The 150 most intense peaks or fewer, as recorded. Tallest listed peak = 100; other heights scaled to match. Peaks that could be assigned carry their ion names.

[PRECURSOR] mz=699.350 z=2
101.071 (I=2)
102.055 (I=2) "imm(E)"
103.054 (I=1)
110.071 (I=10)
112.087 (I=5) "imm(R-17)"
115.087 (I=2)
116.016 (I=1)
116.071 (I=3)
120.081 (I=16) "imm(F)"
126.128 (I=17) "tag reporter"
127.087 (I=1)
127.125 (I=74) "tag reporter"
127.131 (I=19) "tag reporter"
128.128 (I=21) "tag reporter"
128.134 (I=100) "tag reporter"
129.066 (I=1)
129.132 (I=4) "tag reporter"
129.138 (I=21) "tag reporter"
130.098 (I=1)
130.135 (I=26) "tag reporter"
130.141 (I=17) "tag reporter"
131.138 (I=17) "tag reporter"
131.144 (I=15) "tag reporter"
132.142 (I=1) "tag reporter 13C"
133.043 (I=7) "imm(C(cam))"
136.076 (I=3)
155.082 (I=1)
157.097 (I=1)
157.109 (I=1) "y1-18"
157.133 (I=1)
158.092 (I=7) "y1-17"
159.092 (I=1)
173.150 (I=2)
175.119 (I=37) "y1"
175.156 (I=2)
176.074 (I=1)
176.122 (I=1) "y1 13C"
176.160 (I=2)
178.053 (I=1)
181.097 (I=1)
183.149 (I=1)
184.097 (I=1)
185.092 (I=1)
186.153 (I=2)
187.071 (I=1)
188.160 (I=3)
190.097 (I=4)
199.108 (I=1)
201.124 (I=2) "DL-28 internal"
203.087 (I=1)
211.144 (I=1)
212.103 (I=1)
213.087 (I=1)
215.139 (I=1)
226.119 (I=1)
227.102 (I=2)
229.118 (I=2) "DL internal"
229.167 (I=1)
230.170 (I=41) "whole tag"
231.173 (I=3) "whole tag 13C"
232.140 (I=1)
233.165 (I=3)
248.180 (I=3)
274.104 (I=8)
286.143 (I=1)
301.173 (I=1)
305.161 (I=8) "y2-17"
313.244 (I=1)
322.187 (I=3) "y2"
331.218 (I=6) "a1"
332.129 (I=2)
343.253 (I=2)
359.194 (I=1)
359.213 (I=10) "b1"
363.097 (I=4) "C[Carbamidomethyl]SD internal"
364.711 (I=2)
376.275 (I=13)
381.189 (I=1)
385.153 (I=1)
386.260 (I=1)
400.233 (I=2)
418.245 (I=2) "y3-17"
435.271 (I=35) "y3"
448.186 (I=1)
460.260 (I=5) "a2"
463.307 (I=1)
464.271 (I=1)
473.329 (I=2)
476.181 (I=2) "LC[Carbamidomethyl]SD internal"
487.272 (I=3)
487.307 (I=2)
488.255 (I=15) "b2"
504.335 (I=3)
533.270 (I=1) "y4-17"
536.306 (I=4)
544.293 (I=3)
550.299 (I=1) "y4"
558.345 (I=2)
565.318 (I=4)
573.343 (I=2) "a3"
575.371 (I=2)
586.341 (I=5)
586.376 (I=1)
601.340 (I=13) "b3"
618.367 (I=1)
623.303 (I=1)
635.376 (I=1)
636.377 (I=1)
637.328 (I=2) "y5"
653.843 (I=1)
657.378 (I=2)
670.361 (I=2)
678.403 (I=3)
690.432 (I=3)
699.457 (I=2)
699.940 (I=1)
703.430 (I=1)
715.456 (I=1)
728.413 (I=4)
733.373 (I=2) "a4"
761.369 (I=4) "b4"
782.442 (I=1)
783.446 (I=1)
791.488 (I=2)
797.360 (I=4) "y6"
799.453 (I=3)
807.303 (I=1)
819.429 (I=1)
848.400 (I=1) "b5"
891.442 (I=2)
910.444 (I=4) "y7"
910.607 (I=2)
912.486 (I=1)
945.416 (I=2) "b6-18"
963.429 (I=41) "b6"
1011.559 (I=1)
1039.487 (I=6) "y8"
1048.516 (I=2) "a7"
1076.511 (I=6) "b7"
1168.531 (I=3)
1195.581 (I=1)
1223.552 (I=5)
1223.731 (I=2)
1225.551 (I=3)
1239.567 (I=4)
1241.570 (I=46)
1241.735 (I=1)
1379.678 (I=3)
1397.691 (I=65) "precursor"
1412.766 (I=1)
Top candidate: [TMT6plex]-EELC[Carbamidomethyl]SDLFR (confidence 99%)
Modified residues: a TMT 6/10/11-plex tag on the N-terminus and carbamidomethylation on C4 | Chemical formula: C57[13C]4H97N14[15N]O20S | Intensity explained: 74% | Cleavages seen: 8 of 8 | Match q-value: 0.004 | Observed mass: 1396.685 Da | Specificity: one end was not made by the enzyme

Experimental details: The sample material stems from Homo sapiens. Biopsies lysed in 8 M urea, homogenized, reduced/alkylated, trypsin digested, TMT-11plex labelled and pooled; offline reverse-phase fractionation (discovery cohort); TiO2 phosphopeptide enrichment; Easy nLC 1200 nanoflow LC on Q Exactive HF-X, HCD; MaxQuant search. Recorded for this sample: material: esophageal biopsy; multiplexed: Barrett's esophagus, paired adjacent normal and non-Barrett's control biopsies. Protease used: trypsin. Source instrument: Q Exactive HF-X. Peaks come from MaxQuant's processed lists, in which most multiply charged fragments are given as 1+.